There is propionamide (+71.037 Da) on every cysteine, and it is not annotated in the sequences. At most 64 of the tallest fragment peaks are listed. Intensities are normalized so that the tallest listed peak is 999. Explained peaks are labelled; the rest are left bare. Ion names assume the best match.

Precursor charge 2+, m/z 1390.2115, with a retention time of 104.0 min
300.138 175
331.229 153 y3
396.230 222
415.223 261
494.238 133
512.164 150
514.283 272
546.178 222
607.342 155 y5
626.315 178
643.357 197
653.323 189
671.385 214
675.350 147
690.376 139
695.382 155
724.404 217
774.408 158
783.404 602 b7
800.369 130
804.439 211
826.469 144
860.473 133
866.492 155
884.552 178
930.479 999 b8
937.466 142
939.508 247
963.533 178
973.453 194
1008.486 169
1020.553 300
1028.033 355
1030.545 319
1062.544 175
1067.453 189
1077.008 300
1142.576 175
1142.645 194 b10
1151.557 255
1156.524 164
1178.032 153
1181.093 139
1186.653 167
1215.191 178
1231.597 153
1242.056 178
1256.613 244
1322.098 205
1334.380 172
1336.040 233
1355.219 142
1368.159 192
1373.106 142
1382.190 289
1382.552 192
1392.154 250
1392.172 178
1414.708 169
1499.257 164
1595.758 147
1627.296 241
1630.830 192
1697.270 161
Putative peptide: CGPIDLLFVLDSSESIGLQNFEIAK (toss-up)
Precursor neutral mass: 2778.408 Da

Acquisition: The sample derives from Homo sapiens. Recorded for this sample: material: cerebral cortex; clinical group: chronic traumatic encephalopathy; extract: sarkosyl-insoluble fraction. The peptides come from proteins digested with trypsin. The instrument used was timsTOF Pro.